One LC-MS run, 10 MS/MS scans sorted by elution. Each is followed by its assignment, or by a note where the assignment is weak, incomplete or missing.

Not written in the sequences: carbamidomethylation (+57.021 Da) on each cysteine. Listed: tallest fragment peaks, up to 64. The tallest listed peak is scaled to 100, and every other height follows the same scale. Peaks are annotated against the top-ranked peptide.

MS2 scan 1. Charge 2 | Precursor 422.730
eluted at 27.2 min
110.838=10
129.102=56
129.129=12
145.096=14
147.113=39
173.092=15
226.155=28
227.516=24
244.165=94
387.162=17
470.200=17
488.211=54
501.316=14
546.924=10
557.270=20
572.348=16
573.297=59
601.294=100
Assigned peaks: {"y(1)-H2O": 129.102, "y(1)": 147.113, "a(2)": 173.092, "y(2)-H2O": 226.155, "y(2)": 244.165, "b(3)": 387.162, "b(4)-H2O": 470.200, "b(4)": 488.211, "a(5)": 573.297, "b(5)": 601.294}
Putative peptide: [Formyl]-TAWTLPK
ID confidence: 85%
Bonds covered: 4 of 6 | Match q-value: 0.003 | Residues whose order the peaks leave open: T1-W3

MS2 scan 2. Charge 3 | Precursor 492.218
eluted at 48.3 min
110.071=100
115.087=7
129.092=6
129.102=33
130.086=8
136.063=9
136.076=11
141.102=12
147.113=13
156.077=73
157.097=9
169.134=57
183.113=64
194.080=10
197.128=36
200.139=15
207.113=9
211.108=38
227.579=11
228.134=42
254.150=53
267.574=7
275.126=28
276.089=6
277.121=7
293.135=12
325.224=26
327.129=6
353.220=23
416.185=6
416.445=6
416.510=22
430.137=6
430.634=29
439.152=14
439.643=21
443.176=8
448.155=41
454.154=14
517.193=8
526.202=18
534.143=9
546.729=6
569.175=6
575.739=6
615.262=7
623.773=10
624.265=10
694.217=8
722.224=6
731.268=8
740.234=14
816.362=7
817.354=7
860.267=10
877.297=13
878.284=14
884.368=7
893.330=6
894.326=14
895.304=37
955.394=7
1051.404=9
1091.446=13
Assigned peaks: none
Putative peptide: unassigned

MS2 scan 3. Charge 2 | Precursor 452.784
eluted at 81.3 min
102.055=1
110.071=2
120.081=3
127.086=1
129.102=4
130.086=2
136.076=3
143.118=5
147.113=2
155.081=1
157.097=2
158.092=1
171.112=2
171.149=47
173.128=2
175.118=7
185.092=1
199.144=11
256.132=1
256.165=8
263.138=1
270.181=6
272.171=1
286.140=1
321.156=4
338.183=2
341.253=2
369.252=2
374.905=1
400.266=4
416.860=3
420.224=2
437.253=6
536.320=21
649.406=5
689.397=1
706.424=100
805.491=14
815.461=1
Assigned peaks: {"internal-VG-CO": 129.102, "Imm-Y": 136.076, "internal-GI-CO": 143.118, "internal-VG": 157.097, "y(1)-NH3": 158.092, "internal-GI": 171.112, "a(2)": 171.149, "y(1)": 175.118, "b(2)": 199.144, "b(3)": 256.165, "internal-VY": 263.138, "internal-VGI": 270.181, "y(2)-NH3": 321.156, "y(2)": 338.183, "a(4)": 341.253, "b(4)": 369.252, "y(3)-NH3": 420.224, "y(3)": 437.253, "y(4)": 536.320, "y(5)": 649.406, "y(6)-NH3": 689.397, "y(6)": 706.424, "y(7)": 805.491}
Putative peptide: VVGIVVYR
ID confidence: 99%
Bonds covered: 7 of 7 | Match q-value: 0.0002 | Specificity: one end was not made by the enzyme | Residues whose order the peaks leave open: none

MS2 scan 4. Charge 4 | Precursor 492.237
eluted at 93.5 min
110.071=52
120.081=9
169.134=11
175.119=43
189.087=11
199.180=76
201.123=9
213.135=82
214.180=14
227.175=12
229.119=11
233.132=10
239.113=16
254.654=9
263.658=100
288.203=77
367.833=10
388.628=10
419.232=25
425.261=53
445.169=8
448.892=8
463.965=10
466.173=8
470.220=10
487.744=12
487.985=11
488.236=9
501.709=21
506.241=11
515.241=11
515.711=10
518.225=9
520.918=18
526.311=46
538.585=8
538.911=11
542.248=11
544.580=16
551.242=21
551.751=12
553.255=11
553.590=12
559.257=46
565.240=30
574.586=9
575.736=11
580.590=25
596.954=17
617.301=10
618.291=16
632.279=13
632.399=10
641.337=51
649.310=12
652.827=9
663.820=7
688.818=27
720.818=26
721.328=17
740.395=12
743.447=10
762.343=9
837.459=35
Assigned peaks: none
Putative peptide: not identified

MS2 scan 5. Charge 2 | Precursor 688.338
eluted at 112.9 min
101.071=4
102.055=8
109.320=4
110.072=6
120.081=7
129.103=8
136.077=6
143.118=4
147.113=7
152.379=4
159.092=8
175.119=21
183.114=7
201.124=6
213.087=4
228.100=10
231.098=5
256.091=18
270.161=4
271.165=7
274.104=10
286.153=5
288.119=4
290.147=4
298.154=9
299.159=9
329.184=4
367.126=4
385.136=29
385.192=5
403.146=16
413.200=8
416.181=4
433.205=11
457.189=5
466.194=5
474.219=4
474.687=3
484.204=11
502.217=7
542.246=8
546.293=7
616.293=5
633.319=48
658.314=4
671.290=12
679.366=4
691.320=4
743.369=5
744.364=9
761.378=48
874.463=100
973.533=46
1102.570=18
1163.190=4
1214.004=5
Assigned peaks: {"Imm-Q": 101.071, "Imm-E": 102.055, "y(1)": 175.119, "internal-SI-H2O": 183.114, "internal-SI": 201.124, "internal-TE-H2O": 213.087, "internal-TE": 231.098, "b(3)-H2O": 256.091, "b(3)": 274.104, "internal-GTE": 288.119, "y(2)": 290.147, "internal-LQS": 329.184, "b(4)-H2O": 385.136, "b(4)": 403.146, "y(3)-NH3": 416.181, "y(3)": 433.205, "a(5)": 474.219, "b(5)-H2O": 484.204, "b(5)": 502.217, "y(4)": 546.293, "y(5)-NH3": 616.293, "y(5)": 633.319, "y(6)": 761.378, "y(7)": 874.463, "y(8)": 973.533, "y(9)": 1102.570}
Putative peptide: DGTEVLQSIE[Methyl]DR
ID confidence: 85%
Bonds covered: 9 of 11 | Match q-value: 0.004 | Residues whose order the peaks leave open: D1-T3

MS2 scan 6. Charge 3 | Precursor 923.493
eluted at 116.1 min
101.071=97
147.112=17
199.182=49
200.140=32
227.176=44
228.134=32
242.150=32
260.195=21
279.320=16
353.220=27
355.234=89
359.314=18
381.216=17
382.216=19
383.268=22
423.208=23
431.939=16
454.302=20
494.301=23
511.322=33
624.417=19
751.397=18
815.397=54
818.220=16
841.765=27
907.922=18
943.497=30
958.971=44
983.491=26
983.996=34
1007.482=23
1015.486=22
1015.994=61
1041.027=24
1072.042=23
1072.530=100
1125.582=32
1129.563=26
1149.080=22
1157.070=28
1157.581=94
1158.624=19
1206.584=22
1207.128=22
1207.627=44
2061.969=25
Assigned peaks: {"Imm-Q": 101.071, "y(1)": 147.112, "a(2)": 199.182, "b(2)": 227.176, "y(2)": 260.195, "b(3)": 355.234, "internal-VGII": 383.268, "b(4)": 454.302, "b(5)-NH3": 494.301, "b(5)": 511.322, "b(6)": 624.417, "y(7)-CH4SO": 751.397, "y(7)": 815.397, "y(8)": 943.497, "y(18)-CH4SO 2+": 983.491, "y(18)-CH4SO 2+ isotope": 983.996, "y(18) 2+": 1015.486, "y(18) 2+ isotope": 1015.994, "y(19) 2+": 1072.042, "y(21) 2+": 1157.070, "y(21) 2+ isotope": 1157.581}
Putative peptide: ILQVGIINSETGEIEQVKGM[Oxidation]TYSIK via the M+2 peak
ID confidence: 45%
Alternatives: ILQVGIINSETGEIEQ[Deamidated]VKGM[Oxidation]TYSIK via the M+1 peak (prob. 25%); ILQVGIIN[Deamidated]SETGEIEQVKGM[Oxidation]TYSIK via the M+1 peak (prob. 20%)

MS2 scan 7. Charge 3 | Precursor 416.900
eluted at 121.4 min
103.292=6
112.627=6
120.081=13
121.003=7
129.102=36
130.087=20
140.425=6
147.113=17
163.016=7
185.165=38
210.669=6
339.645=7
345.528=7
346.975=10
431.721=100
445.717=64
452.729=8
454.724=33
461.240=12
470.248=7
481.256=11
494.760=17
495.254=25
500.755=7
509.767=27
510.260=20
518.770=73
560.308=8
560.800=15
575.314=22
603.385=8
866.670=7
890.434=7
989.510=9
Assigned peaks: {"y(1)-H2O": 129.102, "y(1)-NH3": 130.087, "y(1)": 147.113, "a(2)": 185.165, "y(8)-H2O 2+": 461.240, "y(8) 2+": 470.248, "y(9)-H2O 2+": 509.767, "y(9)-NH3 2+": 510.260, "y(9) 2+": 518.770, "y(10) 2+": 575.314, "b(8)": 890.434, "b(9)": 989.510}
Putative peptide: VLPSIVNEVLK, carrying a calcium ion in place of two protons (+37.947 Da) at an undetermined site
ID confidence: 90%

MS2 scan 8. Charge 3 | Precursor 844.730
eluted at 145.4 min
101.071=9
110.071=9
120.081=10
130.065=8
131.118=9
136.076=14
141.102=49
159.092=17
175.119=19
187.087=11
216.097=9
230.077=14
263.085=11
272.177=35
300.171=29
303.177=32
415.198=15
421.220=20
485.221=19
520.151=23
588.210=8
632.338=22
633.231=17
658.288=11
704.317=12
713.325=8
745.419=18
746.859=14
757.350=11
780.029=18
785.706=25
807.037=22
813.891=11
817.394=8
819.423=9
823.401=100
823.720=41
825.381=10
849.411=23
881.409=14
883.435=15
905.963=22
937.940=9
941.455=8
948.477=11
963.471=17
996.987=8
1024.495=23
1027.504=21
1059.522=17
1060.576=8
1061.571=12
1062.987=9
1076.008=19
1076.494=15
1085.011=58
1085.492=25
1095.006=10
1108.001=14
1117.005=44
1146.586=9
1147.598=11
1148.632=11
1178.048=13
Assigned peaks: {"Imm-Q": 101.071, "Imm-Y": 136.076, "Imm-W": 159.092, "y(1)": 175.119, "internal-GTG": 216.097, "a(2)": 272.177, "b(2)": 300.171, "b(3)": 415.198, "y(3)-CH4SO": 421.220, "y(3)": 485.221, "b(5)": 658.288, "y(5)": 713.325, "y(21) 3+": 807.037, "prec-CH4SO 3+": 823.401, "b(7)-NH3": 825.381, "y(16)-CH4SO 2+": 849.411, "y(16) 2+": 881.409, "y(7)": 883.435, "y(17) 2+": 937.940, "y(20)-CH4SO 2+": 1085.011, "y(20)-H2O 2+": 1108.001, "y(20) 2+": 1117.005}
Putative peptide: LWDQDIAIAGTGQIEGLLDYM[Oxidation]R and a calcium ion in place of two protons (+37.947 Da), position not fixed by the fragments
ID confidence: 40%

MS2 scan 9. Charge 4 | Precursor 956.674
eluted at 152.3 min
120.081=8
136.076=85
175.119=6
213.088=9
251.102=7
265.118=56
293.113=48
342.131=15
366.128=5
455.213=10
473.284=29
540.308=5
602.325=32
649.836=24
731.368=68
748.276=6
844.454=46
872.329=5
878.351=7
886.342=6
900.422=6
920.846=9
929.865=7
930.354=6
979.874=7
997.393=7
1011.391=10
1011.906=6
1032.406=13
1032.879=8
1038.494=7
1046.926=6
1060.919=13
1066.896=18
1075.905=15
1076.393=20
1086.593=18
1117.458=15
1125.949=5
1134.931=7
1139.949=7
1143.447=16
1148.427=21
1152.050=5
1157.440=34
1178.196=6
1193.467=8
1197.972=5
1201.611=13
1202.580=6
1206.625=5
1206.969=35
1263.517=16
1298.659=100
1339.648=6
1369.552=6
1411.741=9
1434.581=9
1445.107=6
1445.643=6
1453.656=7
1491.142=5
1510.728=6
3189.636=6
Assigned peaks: {"Imm-F": 120.081, "Imm-Y": 136.076, "y(1)": 175.119, "internal-PD": 213.088, "internal-YS": 251.102, "a(2)": 265.118, "b(2)": 293.113, "internal-PDE": 342.131, "internal-YSD": 366.128, "internal-IPDE": 455.213, "y(4)": 473.284, "y(5)": 602.325, "y(11) 2+": 649.836, "y(6)": 731.368, "y(7)": 844.454, "y(9)": 1086.593, "y(19) 2+": 1152.050, "y(10)": 1201.611, "y(20) 2+": 1202.580, "y(11)": 1298.659, "y(12)": 1411.741, "y(25) 2+": 1453.656}
Putative peptide: YEYSDFINDSGETVEFESYVIPDELLEEGQLR with a calcium ion in place of two protons (+37.947 Da) (unlocalised)
ID confidence: 40%

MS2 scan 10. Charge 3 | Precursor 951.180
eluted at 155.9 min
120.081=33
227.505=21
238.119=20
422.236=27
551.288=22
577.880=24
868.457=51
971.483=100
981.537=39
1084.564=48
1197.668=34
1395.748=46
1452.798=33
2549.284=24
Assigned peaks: {"Imm-F": 120.081, "y(4)": 422.236, "y(5)": 551.288, "b(10)": 868.457, "y(9)": 971.483, "b(11)": 981.537, "y(10)": 1084.564, "y(11)": 1197.668, "y(13)": 1395.748, "y(14)": 1452.798}
Putative peptide: QIIAGEGAGALLTGFGPTLLGYSIQ[Deamidated]GAFK
ID confidence: 90%
Bonds covered: 9 of 28 | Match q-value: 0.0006 | Residues whose order the peaks leave open: Q1-A10, L12-F15, P17-T18, G21-I24, G26-K29

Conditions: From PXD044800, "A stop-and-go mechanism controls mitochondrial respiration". Organism: Saccharomyces cerevisiae. Recorded for this sample: material: mitochondria. Protease used: trypsin. Acquisition was done on Orbitrap Exploris 480.